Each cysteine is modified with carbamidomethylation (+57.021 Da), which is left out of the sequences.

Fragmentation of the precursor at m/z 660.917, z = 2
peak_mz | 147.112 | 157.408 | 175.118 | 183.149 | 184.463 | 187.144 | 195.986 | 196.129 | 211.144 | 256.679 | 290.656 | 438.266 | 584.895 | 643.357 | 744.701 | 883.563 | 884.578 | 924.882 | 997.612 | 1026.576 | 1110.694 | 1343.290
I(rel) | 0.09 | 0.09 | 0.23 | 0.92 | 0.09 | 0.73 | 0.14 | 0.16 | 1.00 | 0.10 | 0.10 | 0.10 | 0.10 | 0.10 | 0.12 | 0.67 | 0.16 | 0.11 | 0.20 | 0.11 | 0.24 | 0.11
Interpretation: PLINPIVLSNLK (confidence 85%)
Mods: none
Molecular formula: C62H109N15O16
Monoisotopic mass: 1319.8177 Da
Source protein: Pre-mRNA-splicing factor 8 homolog (prp-8, P34369)
Position in protein: 344-355
Observed mass: 1319.819 Da
Specificity: one end was not made by the enzyme
Stretches of unproven order: P1-L2, P5-L11
Explained peaks:
147.112 → y1
183.149 → a2
211.144 → b2
438.266 → b4
883.563 → y8
997.612 → y9
1110.694 → y10

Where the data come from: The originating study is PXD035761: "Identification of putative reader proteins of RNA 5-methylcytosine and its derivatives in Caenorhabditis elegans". The sample was obtained from Caenorhabditis elegans. Experimental condition: material: whole worm lysate, RNA bait pulldown; time: gravid adult; medium: NGM plates with E. coli HB101. Peptides were produced with trypsin as the protease. Run on Q Exactive. The peak lists were processed by MaxQuant, which moves fragments of known charge to their 1+ m/z.